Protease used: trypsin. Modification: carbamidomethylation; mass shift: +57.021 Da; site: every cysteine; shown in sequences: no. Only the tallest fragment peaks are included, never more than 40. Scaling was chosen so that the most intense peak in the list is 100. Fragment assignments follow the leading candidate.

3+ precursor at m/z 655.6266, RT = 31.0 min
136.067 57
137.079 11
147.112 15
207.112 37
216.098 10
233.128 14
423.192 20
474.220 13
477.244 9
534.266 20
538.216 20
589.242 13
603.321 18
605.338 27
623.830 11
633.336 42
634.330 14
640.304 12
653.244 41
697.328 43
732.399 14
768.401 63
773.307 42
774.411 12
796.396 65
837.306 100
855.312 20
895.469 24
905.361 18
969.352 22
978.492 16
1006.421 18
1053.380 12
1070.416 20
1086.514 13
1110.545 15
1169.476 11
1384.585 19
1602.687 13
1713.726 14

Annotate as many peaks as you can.
147.11 [y1] | 423.19 [y3] | 538.22 [y4] | 653.24 [y5] | 855.31 [y6] | 969.35 [y7] | 1070.42 [y8] | 1169.48 [y9] | 640.30 [b5] | 697.33 [b6] | 796.40 [b7] | 895.47 [b8] | 1110.55 [b10] | 474.22 [y4-CH4SO] | 589.24 [y5-CH4SO] | 837.31 [y6-H2O] | 905.36 [y7-CH4SO] | 1053.38 [y8-NH3] | 978.49 [b9-H2O] | 233.13 [a2] | 768.40 [a7] | 216.10 [int TN] | 477.24 [int PIEH] | 534.27 [int PIEHG] | 633.34 [int PIEHGV]

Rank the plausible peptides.
YPIEHGVVTNW[Oxidation]DDM[Oxidation]EK (prob. 90%)

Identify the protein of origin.
Actin (SMACR_04416, A0A8S8ZT67), residues 69 to 84.

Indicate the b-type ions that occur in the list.
b5, b6, b7, b8 and b10.

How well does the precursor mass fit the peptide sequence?
The calculated value is m/z 655.6280, and the resulting error is -2.1 ppm.